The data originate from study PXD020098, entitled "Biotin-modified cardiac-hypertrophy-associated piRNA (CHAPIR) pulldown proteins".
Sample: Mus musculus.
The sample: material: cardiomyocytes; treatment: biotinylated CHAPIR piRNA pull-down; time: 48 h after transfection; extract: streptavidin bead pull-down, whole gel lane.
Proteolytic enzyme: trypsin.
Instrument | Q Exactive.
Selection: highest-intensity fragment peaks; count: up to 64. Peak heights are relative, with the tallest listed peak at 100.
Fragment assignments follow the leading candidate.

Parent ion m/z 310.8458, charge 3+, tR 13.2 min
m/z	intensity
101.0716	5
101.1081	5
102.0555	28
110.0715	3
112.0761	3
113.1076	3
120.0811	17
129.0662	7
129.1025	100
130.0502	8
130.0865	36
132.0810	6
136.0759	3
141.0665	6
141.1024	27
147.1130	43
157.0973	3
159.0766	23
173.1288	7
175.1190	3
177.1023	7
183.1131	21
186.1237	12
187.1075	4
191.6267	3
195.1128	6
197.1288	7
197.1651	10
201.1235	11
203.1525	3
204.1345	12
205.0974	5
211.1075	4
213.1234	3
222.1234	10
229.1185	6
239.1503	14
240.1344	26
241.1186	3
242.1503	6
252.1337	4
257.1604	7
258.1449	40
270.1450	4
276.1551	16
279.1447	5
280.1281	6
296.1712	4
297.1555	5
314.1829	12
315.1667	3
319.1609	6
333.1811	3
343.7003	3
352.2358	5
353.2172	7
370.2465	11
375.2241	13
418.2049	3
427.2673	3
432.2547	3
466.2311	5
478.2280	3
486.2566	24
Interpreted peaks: 147.1130 = y1 +K, 276.1551 = y2 +E, 375.2241 = y3 +V, 370.2465 = b3 +KLQ, 427.2673 = b4 +G, 129.1025 = y1-H2O, 130.0865 = y1-NH3, 258.1449 = y2-H2O, 486.2566 = y4-H2O, 352.2358 = b3-H2O, 353.2172 = b3-NH3, 270.1450 = b5-NH3^2+, 101.1081 = a1, 101.0716 = Q immonium, 102.0555 = E immonium
Assignment: KLQGEVEK, likely; alternatively QIVSNLEK, unlikely; alternatively KQLGEVEK, unlikely